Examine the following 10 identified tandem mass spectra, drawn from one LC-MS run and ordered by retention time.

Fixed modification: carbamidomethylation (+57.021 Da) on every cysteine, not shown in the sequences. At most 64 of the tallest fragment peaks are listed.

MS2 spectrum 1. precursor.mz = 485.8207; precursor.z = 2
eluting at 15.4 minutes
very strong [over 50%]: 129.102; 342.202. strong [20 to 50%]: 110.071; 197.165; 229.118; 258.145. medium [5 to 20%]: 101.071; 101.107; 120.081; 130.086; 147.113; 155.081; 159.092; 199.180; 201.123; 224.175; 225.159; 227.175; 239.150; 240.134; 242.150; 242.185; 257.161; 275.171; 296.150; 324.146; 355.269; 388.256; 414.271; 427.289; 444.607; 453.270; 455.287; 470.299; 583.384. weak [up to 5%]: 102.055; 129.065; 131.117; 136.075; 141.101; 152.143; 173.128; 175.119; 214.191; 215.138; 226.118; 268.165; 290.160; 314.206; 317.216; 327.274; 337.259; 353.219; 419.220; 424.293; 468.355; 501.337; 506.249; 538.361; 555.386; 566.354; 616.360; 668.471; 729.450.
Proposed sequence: KLIDLIQK, very strong
Modified residues: none; Bonds covered: 6 of 7; Measured neutral mass: 969.627 Da; Order not shown by the fragments: K1-L2
Ion assignments:
129.102	y1-H2O
342.202	internal LID
258.145	y2-NH3
257.161	y2-H2O
147.113	y1
130.086	y1-NH3
275.171	y2
101.071	immonium Q
583.384	b5
455.287	internal LIDL
470.299	b4
388.256	y3
101.107	a1
242.185	b2
355.269	b3
225.159	b2-NH3
224.175	b2-H2O
453.270	b4-NH3
214.191	a2
555.386	a5
501.337	y4
729.450	y6
337.259	b3-H2O
616.360	y5
566.354	b5-NH3
327.274	a3

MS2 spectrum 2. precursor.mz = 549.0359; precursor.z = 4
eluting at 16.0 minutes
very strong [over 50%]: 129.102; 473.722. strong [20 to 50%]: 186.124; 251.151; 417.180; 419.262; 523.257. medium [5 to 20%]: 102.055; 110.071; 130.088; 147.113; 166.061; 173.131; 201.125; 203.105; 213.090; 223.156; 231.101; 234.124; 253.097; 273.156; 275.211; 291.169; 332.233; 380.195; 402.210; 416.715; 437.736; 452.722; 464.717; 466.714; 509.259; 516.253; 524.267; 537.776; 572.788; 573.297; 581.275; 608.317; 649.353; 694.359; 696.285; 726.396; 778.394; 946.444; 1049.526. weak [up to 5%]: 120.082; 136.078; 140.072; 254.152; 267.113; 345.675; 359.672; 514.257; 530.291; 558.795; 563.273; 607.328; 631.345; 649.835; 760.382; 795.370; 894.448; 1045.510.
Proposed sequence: LHENLSHDVVATVETESGKK, very strong
Modified residues: none; Bonds covered: 14 of 19; Protein's organism: Clonorchis sinensis; Measured neutral mass: 2192.114 Da; Order not shown by the fragments: L1-H2, N4-L5, H7-D8, T12-V13, T15-E16
Ion assignments:
473.722	b8++
129.102	y1-H2O
523.257	b9++
251.151	b2
419.262	y4
186.124	internal GK
110.071	immonium H
649.353	y6
147.113	y1
102.055	immonium E
778.394	y7
608.317	b11++
572.788	b10++
273.156	internal SGK
464.717	b8-H2O++
223.156	a2
332.233	y3
130.088	y1-NH3
946.444	b8
380.195	b3
694.359	b6
275.211	y2
201.125	y4-H2O++
760.382	y7-H2O
530.291	y5-H2O
607.328	b5
649.835	b12-H2O++
514.257	b9-H2O++
1045.510	b9
631.345	y6-H2O

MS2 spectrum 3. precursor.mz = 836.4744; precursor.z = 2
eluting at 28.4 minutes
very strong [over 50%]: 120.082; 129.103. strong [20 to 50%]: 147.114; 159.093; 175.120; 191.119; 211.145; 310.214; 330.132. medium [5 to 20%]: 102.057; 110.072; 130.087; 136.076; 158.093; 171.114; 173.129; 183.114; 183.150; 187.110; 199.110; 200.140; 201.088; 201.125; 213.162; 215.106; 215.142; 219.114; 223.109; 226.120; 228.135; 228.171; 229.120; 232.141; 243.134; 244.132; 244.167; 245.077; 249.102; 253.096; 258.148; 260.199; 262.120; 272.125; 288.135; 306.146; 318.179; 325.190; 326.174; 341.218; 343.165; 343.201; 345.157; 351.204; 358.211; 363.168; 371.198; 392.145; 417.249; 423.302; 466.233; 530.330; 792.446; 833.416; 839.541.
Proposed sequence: VKDVDEFPLVLVGNK, very strong
Modified residues: none; Bonds covered: 7 of 14; Protein's organism: Clonorchis sinensis; Measured neutral mass: 1670.934 Da; Order not shown by the fragments: V1-K2, V4-F7, P8-V10, G13-N14
Ion assignments:
129.103	y1-H2O
120.082	immonium F
147.114	y1
330.132	internal DVD
211.145	b2-NH3
310.214	internal PLV
318.179	y3
130.087	y1-NH3
343.201	b3
423.302	internal PLVL
417.249	y4
392.145	internal DEF
228.171	b2
244.132	y2-NH3
530.330	y5
326.174	b3-NH3
325.190	b3-H2O
833.416	b7
839.541	y8
102.057	immonium E

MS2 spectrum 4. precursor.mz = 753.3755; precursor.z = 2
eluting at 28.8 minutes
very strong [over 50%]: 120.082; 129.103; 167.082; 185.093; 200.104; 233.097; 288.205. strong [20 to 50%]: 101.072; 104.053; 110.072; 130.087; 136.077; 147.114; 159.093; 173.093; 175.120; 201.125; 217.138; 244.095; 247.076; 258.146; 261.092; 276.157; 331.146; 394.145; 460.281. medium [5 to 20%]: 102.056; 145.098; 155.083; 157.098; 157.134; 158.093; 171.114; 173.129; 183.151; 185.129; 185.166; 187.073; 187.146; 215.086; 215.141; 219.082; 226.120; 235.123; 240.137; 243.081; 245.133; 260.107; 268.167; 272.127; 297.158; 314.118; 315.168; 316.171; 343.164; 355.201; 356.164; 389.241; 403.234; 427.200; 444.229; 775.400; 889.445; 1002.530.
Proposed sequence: EMADGVAQMIAIEK, strong
Modified residues: none; Bonds covered: 5 of 13; Protein's organism: Clonorchis sinensis; Measured neutral mass: 1504.736 Da; Order not shown by the fragments: E1-M2, A3-I10
Ion assignments:
233.097	a2
129.103	y1-H2O
147.114	y1
104.053	immonium M
331.146	internal AQM
244.095	internal ADG
258.146	y2-H2O
261.092	b2
460.281	y4
276.157	y2
101.072	immonium Q
130.087	y1-NH3
102.056	a1
389.241	y3
243.081	b2-H2O
316.171	internal MIA
343.164	internal ADGV
444.229	internal AQMI
314.118	b3-H2O
272.127	internal DGV

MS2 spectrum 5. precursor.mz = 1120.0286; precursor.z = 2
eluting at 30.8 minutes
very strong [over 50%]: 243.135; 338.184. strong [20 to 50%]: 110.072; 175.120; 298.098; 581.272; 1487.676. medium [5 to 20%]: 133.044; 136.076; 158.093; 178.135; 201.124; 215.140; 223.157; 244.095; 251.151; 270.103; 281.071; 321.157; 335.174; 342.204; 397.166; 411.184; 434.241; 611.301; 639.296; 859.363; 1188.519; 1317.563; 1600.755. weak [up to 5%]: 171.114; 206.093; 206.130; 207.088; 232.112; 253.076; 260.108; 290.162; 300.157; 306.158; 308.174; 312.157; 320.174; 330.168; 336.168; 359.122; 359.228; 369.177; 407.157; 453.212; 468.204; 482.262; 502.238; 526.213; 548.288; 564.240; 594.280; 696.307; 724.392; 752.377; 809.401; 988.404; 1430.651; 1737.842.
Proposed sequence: LEVCHLGLESLEYDQDYR, very strong
Modified residues: only the fixed ones; Bonds covered: 14 of 17; Measured neutral mass: 2238.043 Da; Order not shown by the fragments: L1-E2, S10-L11, Y13-D14
Ion assignments:
338.184	y2
243.135	b2
110.072	immonium H
581.272	y4
298.098	internal CH
175.120	y1
1487.676	y12
611.301	a5
215.140	a2
223.157	internal HL-CO
1600.755	y13
251.151	internal HL
270.103	internal CH-CO
342.204	b3
411.184	internal CHL
136.076	immonium Y
639.296	b5
321.157	y2-NH3
859.363	y6
397.166	internal VCH
1188.519	y9
1317.563	y10
158.093	y1-NH3
133.044	immonium C(cam)
244.095	internal DQ
201.124	internal SL
359.122	internal DQD
308.174	internal HLG
809.401	b7
988.404	y7
502.238	b4
330.168	internal LES
232.112	internal VC-CO
468.204	internal CHLG
312.157	internal LES-H2O
752.377	b6
453.212	y3
1430.651	y11
564.240	y4-NH3
320.174	y2-H2O
300.157	internal GLE
526.213	internal EVCH
260.108	internal VC
407.157	internal YDQ
171.114	internal LG

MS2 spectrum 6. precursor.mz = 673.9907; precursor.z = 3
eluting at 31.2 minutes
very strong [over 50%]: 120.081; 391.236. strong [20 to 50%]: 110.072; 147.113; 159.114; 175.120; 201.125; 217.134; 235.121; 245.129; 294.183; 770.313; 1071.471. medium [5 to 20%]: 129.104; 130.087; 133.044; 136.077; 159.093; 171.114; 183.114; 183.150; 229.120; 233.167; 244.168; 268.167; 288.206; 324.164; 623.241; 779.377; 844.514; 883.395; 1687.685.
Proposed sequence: HPTDLTNAVSTIFCCQR, strong
Modified residues: only the fixed ones; Bonds covered: 7 of 16; Protein's organism: Clonorchis sinensis; Measured neutral mass: 2018.950 Da; Order not shown by the fragments: H1-P2, T3-N7, A8-V9, S10-T11, C14-Q16
Ion assignments:
120.081	immonium F
235.121	b2
770.313	y5
175.120	y1
110.072	immonium H
1071.471	y8
779.377	b7
883.395	y6
623.241	y4
324.164	b6-H2O++
133.044	immonium C(cam)

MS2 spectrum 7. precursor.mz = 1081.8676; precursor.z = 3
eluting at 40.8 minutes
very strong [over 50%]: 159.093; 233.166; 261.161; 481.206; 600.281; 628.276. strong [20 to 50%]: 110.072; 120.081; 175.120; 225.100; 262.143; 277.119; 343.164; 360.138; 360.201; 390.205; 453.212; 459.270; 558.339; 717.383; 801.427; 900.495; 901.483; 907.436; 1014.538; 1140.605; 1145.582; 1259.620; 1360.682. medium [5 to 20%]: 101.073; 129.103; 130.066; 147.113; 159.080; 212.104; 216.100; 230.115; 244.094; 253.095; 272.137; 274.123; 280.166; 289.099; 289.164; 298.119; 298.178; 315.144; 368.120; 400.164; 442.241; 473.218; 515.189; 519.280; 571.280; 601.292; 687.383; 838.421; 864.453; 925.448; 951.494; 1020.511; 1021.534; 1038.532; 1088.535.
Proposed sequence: LDDHFPLSIWQTGSGTQTNMNVNEVVANR, very strong
Modified residues: none; Bonds covered: 17 of 28; Protein's organism: Clonorchis sinensis; Measured neutral mass: 3242.581 Da; Order not shown by the fragments: L1-H4, P6-L7, W10-Q17
Ion assignments:
628.276	b5
159.093	immonium W
600.281	a5
481.206	b4
453.212	a4
175.120	y1
360.201	y3
801.427	y7
459.270	y4
120.081	immonium F
110.072	immonium H
558.339	y5
343.164	internal VNE
900.495	y8
1014.538	y9
1360.682	y12
907.436	b8-H2O
1145.582	y10
1259.620	y11
225.100	internal DH-CO
360.138	internal NMN
230.115	internal QT
298.178	internal PLS
925.448	b8
253.095	internal DH
244.094	internal NE
289.164	y2
101.073	immonium Q
1038.532	b9
687.383	y6
280.166	internal PLS-H2O
212.104	internal QT-H2O
272.137	y2-NH3
216.100	internal TN
368.120	internal DDH
838.421	b7
515.189	internal DDHF
442.241	y4-NH3
473.218	internal WQTG
400.164	internal DHF

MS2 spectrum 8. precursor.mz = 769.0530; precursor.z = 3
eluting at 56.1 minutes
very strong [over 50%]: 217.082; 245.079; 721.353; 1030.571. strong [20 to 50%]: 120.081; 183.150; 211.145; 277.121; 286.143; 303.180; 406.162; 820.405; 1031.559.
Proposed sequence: DEVDALFEELNPLVSTTEQR, strong
Modified residues: none; Bonds covered: 3 of 19; Protein's organism: Clonorchis sinensis; Measured neutral mass: 2304.137 Da; Order not shown by the fragments: D1-E2, V3-V14, S15-E18, Q19-R20
Ion assignments:
245.079	b2
217.082	a2
721.353	y6
183.150	internal PL-CO
120.081	immonium F
211.145	internal PL
303.180	y2
406.162	internal FEE
277.121	internal FE
286.143	internal VDA

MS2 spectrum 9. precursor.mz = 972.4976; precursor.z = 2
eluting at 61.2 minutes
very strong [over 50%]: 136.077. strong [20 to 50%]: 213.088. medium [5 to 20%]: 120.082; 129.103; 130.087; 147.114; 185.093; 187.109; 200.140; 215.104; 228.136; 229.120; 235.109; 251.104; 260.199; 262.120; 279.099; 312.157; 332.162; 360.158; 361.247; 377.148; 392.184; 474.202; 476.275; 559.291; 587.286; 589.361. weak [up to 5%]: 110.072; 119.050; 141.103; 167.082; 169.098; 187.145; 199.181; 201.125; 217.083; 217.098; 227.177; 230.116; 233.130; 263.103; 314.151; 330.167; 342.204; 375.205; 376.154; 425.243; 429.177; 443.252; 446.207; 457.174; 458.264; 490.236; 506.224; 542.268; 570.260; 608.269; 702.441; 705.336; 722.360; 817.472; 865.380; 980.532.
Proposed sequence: VDYPDFNLYDLLDTLK, very strong
Modified residues: none; Bonds covered: 9 of 15; Measured neutral mass: 1942.981 Da; Order not shown by the fragments: V1-D2, Y3-L8
Ion assignments:
136.077	immonium Y
213.088	internal PD
215.104	b2
474.202	internal PDFN
185.093	internal PD-CO
360.158	b3-H2O
147.114	y1
187.109	a2
392.184	internal LYD
476.275	y4
229.120	internal DL
120.082	immonium F
361.247	y3
377.148	internal DFN
279.099	internal DY
129.103	y1-H2O
262.120	internal FN
260.199	y2
228.136	internal NL
251.104	internal DY-CO
130.087	y1-NH3
312.157	internal LDT-H2O
589.361	y5
200.140	internal NL-CO
587.286	internal PDFNL
235.109	internal DF-CO
330.167	internal LDT
342.204	internal DLL
702.441	y6
980.532	y8
263.103	internal DF
376.154	internal DYP
817.472	y7
227.177	internal LL
201.125	internal DL-CO
375.205	internal FNL
217.083	internal DT
443.252	internal LLDT
490.236	internal DFNL
458.264	y4-H2O
199.181	internal LL-CO

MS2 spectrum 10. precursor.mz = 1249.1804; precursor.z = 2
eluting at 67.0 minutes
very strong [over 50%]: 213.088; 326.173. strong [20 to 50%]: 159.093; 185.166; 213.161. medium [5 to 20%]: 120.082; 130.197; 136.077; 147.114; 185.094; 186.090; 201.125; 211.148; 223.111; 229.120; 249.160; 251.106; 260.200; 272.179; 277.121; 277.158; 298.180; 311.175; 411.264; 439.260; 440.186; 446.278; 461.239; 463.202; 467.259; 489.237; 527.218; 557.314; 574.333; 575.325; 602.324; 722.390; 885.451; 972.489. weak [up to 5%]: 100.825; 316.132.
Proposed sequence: LVIPDLYLNAGGVTVSYFEWLK, strong
Modified residues: none; Bonds covered: 8 of 21; Measured neutral mass: 2496.346 Da; Order not shown by the fragments: L1-V2, I3-V15
Ion assignments:
326.173	internal IPD
213.161	b2
185.166	a2
159.093	immonium W
489.237	internal PDLY
446.278	y3
136.077	immonium Y
602.324	internal PDLYL
147.114	y1
575.325	y4
439.260	internal IPDL
440.186	internal YFE
260.200	y2
527.218	internal SYFE
722.390	y5
120.082	immonium F
463.202	internal FEW
557.314	y4-H2O
885.451	y6
972.489	y7
186.090	internal AGG

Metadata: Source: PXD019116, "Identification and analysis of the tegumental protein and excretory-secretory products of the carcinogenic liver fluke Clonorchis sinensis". The study covers Rattus norvegicus and Clonorchis sinensis. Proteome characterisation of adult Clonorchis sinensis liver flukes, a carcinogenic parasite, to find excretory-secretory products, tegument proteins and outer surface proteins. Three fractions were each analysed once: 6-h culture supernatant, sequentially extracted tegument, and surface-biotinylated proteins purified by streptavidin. Sample details: time: adult stage. The peptides come from proteins digested with trypsin. Recorded on LTQ Orbitrap Elite.